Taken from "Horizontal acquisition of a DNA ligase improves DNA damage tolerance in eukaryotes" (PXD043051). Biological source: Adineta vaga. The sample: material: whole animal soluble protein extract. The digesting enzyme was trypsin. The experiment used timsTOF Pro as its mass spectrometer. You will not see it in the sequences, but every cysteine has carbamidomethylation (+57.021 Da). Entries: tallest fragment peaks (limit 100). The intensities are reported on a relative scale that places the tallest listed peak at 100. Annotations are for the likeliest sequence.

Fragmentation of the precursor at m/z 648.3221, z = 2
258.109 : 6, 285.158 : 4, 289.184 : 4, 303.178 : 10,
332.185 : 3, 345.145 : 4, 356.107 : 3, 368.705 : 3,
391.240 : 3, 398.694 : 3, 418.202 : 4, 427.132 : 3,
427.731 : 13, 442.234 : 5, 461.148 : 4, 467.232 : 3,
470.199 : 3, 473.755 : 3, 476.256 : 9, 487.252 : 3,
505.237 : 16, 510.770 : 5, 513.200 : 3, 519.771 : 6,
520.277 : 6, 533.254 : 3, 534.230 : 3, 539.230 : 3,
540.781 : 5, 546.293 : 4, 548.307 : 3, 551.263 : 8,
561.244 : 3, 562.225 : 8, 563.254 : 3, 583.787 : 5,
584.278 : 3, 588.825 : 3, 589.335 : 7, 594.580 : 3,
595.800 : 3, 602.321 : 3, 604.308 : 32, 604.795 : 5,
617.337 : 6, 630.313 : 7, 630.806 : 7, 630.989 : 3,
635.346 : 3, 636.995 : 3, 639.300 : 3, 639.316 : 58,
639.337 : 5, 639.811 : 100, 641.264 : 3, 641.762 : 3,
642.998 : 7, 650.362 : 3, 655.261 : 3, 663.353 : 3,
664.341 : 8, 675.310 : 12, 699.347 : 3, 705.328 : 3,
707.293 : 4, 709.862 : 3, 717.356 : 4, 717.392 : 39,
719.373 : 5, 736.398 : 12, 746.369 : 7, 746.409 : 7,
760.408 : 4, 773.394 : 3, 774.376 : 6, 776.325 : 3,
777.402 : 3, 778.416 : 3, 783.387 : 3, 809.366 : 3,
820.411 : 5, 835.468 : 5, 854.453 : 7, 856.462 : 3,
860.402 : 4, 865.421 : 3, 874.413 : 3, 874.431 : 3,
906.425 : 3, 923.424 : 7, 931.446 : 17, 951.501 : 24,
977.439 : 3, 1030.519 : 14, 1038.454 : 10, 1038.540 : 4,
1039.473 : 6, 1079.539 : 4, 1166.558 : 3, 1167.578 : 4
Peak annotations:
* 303.178 = y3 +GAR
* 418.202 = y4 +N(+0.98)
* 505.237 = y5 +S
* 604.308 = y6 +V
* 717.392 = y7 +L
* 854.453 = y8 +H
* 427.731 = y8^2
* 951.501 = y9 +P
* 476.256 = y9^2
* 1038.540 = y10 +S
* 519.771 = y10^2
* 1167.578 = y11 +E
* 258.109 = b2 +QE
* 345.145 = b3 +S
* 510.770 = y10-18^2
* 561.244 = b5-18
* 562.225 = b5-17
* 675.310 = b6-17
* 773.394 = b7-18
* 774.376 = b7-17
* 639.316 = p-18^2
* 639.811 = p-17^2
* 520.277 = y10^2 M+1
Top hit: QESPHLVSN(+0.98)GAR (near certain)
Modified residues: deamidation on N9; Formula: C53H86N18O20; Order not fixed by the main ion series: G10-R12